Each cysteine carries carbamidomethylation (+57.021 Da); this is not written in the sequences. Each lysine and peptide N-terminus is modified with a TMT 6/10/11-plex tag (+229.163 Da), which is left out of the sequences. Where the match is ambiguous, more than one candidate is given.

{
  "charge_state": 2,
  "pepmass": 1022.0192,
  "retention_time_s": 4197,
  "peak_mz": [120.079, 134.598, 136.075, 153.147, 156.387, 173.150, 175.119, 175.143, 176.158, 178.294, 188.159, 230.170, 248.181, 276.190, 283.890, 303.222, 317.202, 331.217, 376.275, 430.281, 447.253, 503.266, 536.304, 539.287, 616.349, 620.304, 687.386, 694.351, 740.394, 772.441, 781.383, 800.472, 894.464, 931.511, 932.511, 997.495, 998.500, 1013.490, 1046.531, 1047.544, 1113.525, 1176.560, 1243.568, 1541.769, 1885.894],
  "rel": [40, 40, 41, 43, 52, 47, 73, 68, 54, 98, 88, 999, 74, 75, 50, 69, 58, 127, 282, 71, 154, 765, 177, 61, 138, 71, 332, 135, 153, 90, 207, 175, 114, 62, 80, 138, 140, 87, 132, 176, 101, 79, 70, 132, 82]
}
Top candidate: TGDIALMDEQGFCK
ID confidence: 0.99
PTMs: only the fixed ones
Calculated mass: 2042.0218 Da
Precursor error: +1.0 ppm
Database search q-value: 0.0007
Order taken from the database: G2-D3, E9-Q10, G11-F12
Identified fragments: tag ion at 230.170, b3 at 503.266, b5 at 687.386, y1 at 376.275, y2 at 536.304, b6 at 800.472, y4 at 740.394, y6 13C at 998.500, y6 at 997.495, b4 at 616.349, b8 at 1046.531, b1 at 331.217, y8 at 1243.568, a1 at 303.222, b7 at 931.511, immonium F at 120.079

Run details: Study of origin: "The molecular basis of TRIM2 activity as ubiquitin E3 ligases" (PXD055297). Species in the dataset: Homo sapiens and Mus musculus. Lysis, reduction/alkylation, SP3 trypsin digestion, TMT isobaric labelling, pooling, offline high pH reversed-phase fractionation; nanoLC C18 with DDA on Orbitrap Fusion Lumos, positive mode. Conditions of this sample: method: TMT isobaric labelling, high pH reversed-phase fractionation, nanoLC-MS/MS DDA; fraction: fraction 11. Protein digestion was performed with trypsin. Method used for fragmentation: HCD.